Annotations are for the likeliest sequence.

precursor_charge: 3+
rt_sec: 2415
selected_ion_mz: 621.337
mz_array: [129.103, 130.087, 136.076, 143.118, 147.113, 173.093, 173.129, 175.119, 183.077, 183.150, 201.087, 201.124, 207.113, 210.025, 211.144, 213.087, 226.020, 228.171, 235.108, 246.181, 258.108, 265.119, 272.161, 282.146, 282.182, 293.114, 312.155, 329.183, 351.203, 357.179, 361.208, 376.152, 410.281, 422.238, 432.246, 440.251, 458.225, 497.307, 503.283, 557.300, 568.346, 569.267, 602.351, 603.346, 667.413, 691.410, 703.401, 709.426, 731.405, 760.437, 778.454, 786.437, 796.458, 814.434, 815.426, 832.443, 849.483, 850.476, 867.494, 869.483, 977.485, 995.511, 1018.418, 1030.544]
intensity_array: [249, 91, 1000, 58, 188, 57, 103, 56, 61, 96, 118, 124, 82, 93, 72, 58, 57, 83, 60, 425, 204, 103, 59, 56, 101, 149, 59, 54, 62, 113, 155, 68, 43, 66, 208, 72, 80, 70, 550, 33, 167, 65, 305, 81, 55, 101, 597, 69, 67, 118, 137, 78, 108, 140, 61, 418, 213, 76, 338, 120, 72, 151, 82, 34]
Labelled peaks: 147.113: y1, 246.181: y2, 361.208: y3, 432.246: y4, 503.283: y5, 602.351: y6, 703.401: y7, 832.443: y8, 995.511: y9, 201.087: b2, 709.426: b7, 796.458: b8, 867.494: b9, 129.103: y1-18, 130.087: y1-17, 228.171: y2-18, 814.434: y8-18, 183.077: b2-18, 282.146: b3-18, 691.410: b7-18, 778.454: b8-18, 849.483: b9-18, 850.476: b9-17, 173.093: a2, 272.161: a3, 173.129: internal TV-28, 183.150: internal PL-28, 201.124: internal TV, 207.113: internal AY-28, 211.144: internal PL, 235.108: internal AY, 258.108: internal AAD, 265.119: internal YE-28, 282.182: internal PLA, 293.114: internal YE, 357.179: internal VAAD, 440.251: internal PLASA, 136.076: imm(Y)
Best match: EAVKPLASAYETVAADVK
ID confidence: near certain, 99%
PTMs: none; Formula: C83H136N20O28; Calculated monoisotopic mass: 1860.9833 Da; Matched intensity: 80%; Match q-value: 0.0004; Protein match: cysteine--tRNA ligase (BJF96_g6768, A0A2J8CUM2); Residues: 584-601; Neutral mass: 1860.989 Da; Order not shown by the fragments: E1-A2, V3-A7

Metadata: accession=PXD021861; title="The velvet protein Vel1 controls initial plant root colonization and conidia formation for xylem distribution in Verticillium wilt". This one is from Verticillium dahliae JR2. Sample details: strain: JR2; material: vegetative mycelium; medium: potato dextrose medium; time: 72 h growth; extract: GFP-Trap affinity pull-down eluate. The protease used was trypsin. These are HCD spectra acquired on Q Exactive HF.